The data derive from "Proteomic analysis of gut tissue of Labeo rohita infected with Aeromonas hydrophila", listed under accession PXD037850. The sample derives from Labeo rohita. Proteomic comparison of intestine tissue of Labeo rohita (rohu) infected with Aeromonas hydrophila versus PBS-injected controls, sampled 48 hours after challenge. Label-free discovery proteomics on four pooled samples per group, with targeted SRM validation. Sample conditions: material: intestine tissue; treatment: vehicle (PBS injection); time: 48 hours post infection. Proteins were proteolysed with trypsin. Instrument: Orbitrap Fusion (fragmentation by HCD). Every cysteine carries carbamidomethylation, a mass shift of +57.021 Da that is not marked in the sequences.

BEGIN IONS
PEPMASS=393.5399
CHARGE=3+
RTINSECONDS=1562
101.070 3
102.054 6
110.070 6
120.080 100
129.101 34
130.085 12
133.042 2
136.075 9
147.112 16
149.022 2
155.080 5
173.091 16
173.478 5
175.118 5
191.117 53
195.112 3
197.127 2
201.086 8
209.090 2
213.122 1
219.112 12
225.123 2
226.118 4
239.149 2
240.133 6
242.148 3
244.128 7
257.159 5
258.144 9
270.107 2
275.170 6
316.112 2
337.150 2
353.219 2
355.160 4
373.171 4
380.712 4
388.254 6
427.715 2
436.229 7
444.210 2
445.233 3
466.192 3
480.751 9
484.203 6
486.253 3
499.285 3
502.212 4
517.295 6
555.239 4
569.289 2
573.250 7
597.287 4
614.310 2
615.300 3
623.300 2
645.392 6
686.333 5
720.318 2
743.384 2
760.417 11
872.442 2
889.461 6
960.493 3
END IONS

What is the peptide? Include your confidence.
{"AFAEDKEIQK": "high, 99%"}

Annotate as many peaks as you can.
120.080 imm. F, 191.117 a2, 129.101 y1-H2O, 173.091 int AE-CO, 147.112 y1, 219.112 b2, 130.085 y1-NH3, 760.417 y6, 480.751 y8 2+, 258.144 y2-NH3, 201.086 int AE, 244.128 int DK, 436.229 y7-H2O 2+, 889.461 y7, 517.295 y4, 102.054 imm. E, 645.392 y5, 275.170 y2, 388.254 y3, 257.159 y2-H2O, 502.212 int EDKE, 373.171 int EDK, 355.160 int EDK-H2O, 380.712 y6 2+, 486.253 int DKEI, 499.285 y4-H2O, 242.148 int IQ, 445.233 y7 2+, 960.493 y8, 101.070 imm. Q, 743.384 y6-NH3, 444.210 b8-NH3 2+, 316.112 int AED

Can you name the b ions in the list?
b2.